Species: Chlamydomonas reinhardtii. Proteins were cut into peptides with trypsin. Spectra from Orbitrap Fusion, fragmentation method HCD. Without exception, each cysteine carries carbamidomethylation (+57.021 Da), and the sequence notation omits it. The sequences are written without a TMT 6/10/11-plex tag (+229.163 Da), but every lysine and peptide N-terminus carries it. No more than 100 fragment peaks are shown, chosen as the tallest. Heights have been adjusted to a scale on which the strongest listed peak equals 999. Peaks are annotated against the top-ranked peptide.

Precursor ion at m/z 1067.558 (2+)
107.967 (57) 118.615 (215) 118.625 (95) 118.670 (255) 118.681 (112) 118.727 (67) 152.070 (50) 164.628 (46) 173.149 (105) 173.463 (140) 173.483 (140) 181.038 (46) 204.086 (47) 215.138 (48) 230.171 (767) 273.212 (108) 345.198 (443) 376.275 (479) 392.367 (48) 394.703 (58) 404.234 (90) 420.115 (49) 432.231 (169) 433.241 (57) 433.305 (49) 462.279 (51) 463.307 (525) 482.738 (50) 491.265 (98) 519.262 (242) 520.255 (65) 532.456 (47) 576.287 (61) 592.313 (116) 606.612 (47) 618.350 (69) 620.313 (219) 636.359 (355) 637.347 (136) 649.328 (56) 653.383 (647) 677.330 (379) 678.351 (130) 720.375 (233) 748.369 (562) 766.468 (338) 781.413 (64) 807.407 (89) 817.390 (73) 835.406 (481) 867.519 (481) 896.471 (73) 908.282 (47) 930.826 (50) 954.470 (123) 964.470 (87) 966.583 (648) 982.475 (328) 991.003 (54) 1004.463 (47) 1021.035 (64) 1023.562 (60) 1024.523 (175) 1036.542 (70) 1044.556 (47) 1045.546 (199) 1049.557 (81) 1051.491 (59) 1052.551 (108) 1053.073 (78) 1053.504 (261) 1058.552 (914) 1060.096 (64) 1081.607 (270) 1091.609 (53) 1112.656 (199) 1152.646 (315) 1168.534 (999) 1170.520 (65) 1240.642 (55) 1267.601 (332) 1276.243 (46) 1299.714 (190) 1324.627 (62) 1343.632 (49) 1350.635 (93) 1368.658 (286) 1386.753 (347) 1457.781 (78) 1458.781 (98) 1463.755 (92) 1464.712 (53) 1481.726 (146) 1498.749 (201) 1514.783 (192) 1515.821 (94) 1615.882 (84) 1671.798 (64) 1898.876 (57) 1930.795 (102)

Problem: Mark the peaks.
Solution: 376.275 (y1), 463.307 (y2), 653.383 (y3), 766.468 (y4), 867.519 (y5), 966.583 (y6), 1081.607 (y7), 1152.646 (y8), 1299.714 (y9), 1386.753 (y10), 1457.781 (y11), 1514.783 (y12), 1615.882 (y13), 345.198 (b1), 432.231 (b2), 519.262 (b3), 620.313 (b4), 677.330 (b5), 748.369 (b6), 835.406 (b7), 982.475 (b8), 1053.504 (b9), 1168.534 (b10), 1267.601 (b11), 1368.658 (b12), 1481.726 (b13), 1671.798 (b14), 636.359 (y3-NH3), 817.390 (b7-H2O), 964.470 (b8-H2O), 1350.635 (b12-H2O), 404.234 (a2), 491.265 (a3), 592.313 (a4), 720.375 (a6), 807.407 (a7), 954.470 (a8), 1058.552 (p-H2O++), 215.138 (internal TL), 230.171 (intact tag), 1458.781 (y11 M+1)

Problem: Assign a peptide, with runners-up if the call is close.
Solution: DSSTGASFADVTLW(kyn)SK - fairly high